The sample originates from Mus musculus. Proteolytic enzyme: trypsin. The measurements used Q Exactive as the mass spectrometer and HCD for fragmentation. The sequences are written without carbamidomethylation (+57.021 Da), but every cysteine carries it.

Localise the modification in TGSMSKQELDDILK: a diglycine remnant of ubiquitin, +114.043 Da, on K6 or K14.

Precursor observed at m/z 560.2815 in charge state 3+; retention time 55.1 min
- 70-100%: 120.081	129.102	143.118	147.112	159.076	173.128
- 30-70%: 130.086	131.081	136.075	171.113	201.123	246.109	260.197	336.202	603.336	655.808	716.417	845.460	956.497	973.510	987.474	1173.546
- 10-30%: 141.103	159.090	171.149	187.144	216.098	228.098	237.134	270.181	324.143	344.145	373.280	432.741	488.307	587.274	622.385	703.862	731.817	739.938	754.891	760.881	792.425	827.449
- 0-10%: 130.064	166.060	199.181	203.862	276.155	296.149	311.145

It sits on K6: TGSMSK[GG]QELDDILK. When tested against y1 at 147.112, y5 at 603.336 and y6 at 716.417, the placement at K6 holds and the placement at K14 does not.

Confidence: 99%
Ions assigned: 147.112 (y1) | 129.102 (y1-H2O) | 159.076 (b2) | 603.336 (y5) | 716.417 (y6) | 845.460 (y7) | 260.197 (y2) | 131.081 (a2) | 130.086 (y1-NH3) | 246.109 (b3) | 956.497 (y8-NH3) | 973.510 (y8) | 587.274 (int(SK[GG]QE)) | 827.449 (y7-H2O) | 488.307 (y4) | 344.145 (int(LDD)) | 228.098 (b3-H2O) | 187.144 (y3++) | 760.881 (y12++) | 373.280 (y3)